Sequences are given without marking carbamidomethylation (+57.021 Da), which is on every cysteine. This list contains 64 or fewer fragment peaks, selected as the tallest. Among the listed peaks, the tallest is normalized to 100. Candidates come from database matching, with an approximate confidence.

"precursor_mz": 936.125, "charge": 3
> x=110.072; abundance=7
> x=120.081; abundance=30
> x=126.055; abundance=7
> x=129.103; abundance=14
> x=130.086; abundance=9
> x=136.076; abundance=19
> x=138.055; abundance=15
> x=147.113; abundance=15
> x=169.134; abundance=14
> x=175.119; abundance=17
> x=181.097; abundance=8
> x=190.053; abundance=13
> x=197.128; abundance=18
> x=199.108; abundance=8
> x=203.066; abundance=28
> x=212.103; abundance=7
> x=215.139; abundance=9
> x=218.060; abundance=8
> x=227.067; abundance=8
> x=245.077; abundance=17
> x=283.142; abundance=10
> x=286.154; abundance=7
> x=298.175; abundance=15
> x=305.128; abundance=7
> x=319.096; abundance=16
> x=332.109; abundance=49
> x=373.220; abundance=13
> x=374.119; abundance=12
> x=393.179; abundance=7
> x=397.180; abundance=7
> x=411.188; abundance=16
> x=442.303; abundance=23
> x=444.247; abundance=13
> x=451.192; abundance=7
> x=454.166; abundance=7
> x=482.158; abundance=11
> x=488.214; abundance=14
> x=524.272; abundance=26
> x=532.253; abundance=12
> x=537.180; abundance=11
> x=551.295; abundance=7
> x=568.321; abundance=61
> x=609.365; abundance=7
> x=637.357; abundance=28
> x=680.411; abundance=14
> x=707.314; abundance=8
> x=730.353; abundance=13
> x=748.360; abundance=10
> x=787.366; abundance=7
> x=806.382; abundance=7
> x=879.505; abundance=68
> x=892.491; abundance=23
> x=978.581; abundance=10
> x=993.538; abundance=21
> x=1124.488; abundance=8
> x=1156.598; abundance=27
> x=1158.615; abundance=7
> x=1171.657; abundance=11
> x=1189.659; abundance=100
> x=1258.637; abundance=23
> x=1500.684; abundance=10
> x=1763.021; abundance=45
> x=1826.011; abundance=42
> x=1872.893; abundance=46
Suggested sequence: SDEIGCGFDPPSELIPVTPDHTPVVK [fairly confident, 90%]
Molecular formula: C124H192N30O42S | Calculated mass: 2805.3531 Da | Bonds covered: 9 of 25
Marked peaks:
110.07,imm H
120.08,imm F
129.10,y1-H2O
130.09,y1-NH3
147.11,y1
203.07,b2
298.18,PVT internal
332.11,b3
411.19,PPSE internal
442.30,y4
451.19,TPDH internal
524.27,PPSEL internal
637.36,PPSELI internal
680.41,y6
892.49,y8
993.54,y9
1171.66,y11-H2O
1189.66,y11
1826.01,y17

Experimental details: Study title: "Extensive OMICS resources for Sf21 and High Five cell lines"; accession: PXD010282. The study's record names Spodoptera frugiperda and Trichoplusia ni. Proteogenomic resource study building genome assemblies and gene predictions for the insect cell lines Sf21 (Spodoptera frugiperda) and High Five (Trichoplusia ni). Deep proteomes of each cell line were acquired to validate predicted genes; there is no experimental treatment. Recorded for this sample: strain: Sf21; material: cells; extract: tryptic peptides, high pH reversed-phase prefractionated; method: MaxQuant Andromeda peak list, HCD FTMS. Proteins were subjected to digestion with trypsin. Charge deconvolution was applied to those fragments whose charge was readable.